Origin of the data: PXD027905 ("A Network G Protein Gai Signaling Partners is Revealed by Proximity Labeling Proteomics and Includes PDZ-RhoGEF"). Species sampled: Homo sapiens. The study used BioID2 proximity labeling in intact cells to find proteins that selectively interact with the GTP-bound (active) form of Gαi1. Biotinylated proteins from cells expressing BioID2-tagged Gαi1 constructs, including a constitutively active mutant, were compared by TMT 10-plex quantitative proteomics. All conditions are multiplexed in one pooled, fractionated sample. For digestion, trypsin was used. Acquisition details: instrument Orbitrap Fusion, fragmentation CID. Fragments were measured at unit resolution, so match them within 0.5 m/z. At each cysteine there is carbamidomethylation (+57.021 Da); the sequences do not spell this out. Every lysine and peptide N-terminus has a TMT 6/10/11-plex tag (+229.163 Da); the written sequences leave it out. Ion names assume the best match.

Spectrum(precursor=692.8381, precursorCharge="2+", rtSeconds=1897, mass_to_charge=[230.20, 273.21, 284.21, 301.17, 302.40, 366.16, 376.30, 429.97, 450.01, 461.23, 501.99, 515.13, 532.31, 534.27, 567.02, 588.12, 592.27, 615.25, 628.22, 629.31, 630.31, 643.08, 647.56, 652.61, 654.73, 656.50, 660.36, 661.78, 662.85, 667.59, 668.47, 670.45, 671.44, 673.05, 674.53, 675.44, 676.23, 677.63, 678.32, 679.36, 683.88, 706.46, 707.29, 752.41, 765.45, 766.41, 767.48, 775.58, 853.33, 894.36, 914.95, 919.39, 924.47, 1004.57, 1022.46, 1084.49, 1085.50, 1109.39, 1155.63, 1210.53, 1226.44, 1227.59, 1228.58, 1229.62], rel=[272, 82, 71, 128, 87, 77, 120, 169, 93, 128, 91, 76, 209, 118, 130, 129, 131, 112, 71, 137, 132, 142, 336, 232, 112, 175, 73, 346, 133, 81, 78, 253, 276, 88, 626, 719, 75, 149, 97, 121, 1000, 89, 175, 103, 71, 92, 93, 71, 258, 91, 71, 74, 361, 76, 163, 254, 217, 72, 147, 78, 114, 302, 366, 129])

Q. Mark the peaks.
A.
- precursor-H2O^2+, 683.88
- y9, 924.47
- y8, 853.33
- y10, 1084.49
- y10 M+1, 1085.50
- b3, 532.31
- b8, 1022.46
- y5, 592.27
- b1, 301.17
- b2, 461.23
- y6, 679.36
- a5, 678.32
- y7, 766.41
- b7, 894.36
- b5, 706.46
- a1, 273.21
- b10, 1210.53
- b8-H2O, 1004.57
- b9, 1109.39
- a6, 765.45

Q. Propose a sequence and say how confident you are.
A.
1. ACASSSTQSTR (0.99)

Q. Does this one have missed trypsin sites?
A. None were missed.

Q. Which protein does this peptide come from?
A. Low-density lipoprotein receptor-related protein 12 (LRP12, Q9Y561), residues 691 to 701.

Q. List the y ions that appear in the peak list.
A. y5, y6, y7, y8, y9 and y10.

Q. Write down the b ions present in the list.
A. b1, b2, b3, b5, b7, b8, b9 and b10.